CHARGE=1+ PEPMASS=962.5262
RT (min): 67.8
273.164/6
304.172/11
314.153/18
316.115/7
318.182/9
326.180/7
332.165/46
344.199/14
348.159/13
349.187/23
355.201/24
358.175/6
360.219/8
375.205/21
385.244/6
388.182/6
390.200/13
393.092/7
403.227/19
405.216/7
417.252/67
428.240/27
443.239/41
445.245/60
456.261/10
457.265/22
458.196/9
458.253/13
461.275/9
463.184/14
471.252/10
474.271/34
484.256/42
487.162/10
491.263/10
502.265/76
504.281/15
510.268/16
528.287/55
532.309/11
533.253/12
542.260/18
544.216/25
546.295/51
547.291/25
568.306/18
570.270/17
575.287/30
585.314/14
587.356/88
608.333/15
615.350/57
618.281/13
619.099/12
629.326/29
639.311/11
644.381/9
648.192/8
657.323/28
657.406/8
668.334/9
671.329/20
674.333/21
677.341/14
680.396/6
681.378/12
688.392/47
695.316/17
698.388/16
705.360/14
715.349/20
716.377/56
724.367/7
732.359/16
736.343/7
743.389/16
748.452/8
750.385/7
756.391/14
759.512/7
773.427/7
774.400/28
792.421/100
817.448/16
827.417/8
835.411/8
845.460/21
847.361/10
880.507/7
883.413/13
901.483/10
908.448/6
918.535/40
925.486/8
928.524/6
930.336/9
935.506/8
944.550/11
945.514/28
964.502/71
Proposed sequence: GLPSFLTEV (0.99)
Precursor error: +7.1 ppm
Matched intensity: 43%
Organism: Homo sapiens
Neutral mass: 961.519 Da
Labelled peaks: 314.153 [internal PSF-H2O]; 332.165 [internal PSF]; 355.201 [b4]; 443.239 [y4-H2O]; 445.245 [internal LPSF]; 461.275 [y4]; 474.271 [a5]; 484.256 [b5-H2O]; 502.265 [b5]; 546.295 [internal PSFLT]; 547.291 [internal PSFLT+i]; 587.356 [a6]; 608.333 [y5]; 615.350 [b6]; 677.341 [y6-H2O]; 698.388 [b7-H2O]; 716.377 [b7]; 774.400 [y7-H2O]; 792.421 [y7]; 817.448 [a8]; 827.417 [b8-H2O]; 845.460 [b8]; 944.550 [parent-H2O]; 945.514 [parent-NH3]

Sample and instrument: The sample comes from Homo sapiens. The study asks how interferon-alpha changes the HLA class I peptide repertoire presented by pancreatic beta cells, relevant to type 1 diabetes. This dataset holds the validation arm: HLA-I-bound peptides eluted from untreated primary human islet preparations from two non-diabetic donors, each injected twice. Was there a digestion step? No, the peptides were measured without protease treatment. Mass spectrometer: timsTOF SCP.